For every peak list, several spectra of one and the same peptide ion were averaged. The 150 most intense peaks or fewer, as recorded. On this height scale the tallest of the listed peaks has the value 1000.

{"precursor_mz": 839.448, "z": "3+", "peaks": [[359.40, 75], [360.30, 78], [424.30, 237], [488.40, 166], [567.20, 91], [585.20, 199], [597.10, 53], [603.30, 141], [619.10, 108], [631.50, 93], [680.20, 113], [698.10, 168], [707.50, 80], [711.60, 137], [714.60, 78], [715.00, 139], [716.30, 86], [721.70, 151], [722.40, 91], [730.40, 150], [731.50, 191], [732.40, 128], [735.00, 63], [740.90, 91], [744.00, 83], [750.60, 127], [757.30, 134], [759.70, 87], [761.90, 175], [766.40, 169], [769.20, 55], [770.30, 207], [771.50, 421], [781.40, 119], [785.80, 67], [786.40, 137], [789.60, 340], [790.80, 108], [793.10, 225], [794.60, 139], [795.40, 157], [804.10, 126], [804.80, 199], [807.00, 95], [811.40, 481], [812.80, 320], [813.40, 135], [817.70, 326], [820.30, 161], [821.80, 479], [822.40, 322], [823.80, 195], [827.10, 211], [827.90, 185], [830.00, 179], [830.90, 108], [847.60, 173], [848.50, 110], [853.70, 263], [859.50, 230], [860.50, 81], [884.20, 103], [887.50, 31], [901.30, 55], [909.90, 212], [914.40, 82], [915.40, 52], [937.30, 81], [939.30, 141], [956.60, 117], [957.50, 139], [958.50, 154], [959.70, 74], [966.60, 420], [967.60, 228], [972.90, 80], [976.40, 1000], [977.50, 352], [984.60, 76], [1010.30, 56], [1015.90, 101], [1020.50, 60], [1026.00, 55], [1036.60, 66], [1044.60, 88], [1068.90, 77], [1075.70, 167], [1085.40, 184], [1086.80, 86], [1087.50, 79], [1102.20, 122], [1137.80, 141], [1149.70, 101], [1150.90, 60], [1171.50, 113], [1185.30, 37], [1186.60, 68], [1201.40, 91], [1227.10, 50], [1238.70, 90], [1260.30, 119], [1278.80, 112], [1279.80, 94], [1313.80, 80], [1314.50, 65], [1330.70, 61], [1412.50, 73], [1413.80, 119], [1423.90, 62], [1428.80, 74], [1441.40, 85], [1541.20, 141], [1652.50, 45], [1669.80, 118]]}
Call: ELADGVLLKPLEYVEPFDEALR
ID confidence: confident
Formula: C116H182N26O36; Theoretical neutral mass: 2515.3210 Da; Cleavages seen: 19 of 21; From protein: DNA replication licensing factor mcm3 (mcm3, P30666); Protein's organism: Schizosaccharomyces pombe
Fragment assignments:
  976.40 y8+
  811.40 b8+
  966.60 y16++
  977.50 y8+ M+1
  789.60 y13++
  853.70 y14++
  424.30 y7++
  909.90 y15++
  585.20 b6+
  488.40 y4+
  721.70 b13++
  1137.80 y20++
  939.30 b9+
  603.30 y5+
  957.50 b17++ or y16-H2O++
  1102.20 y19++
  1669.80 b15+
  1171.50 b21++
  1278.80 b12+
  884.20 b16++
  1149.70 b11+
  1015.90 y17++
  1279.80 b12+ M+1
  740.90 y12++
  567.20 b6-H2O+
  1238.70 y10+
  1044.60 y18++
  359.40 y3+
  1036.60 b10+
  1185.30 y21-H2O++

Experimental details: The biological source of the sample is Schizosaccharomyces pombe. MS/MS fragmentation: CID. Fragment tolerance: 0.5 m/z.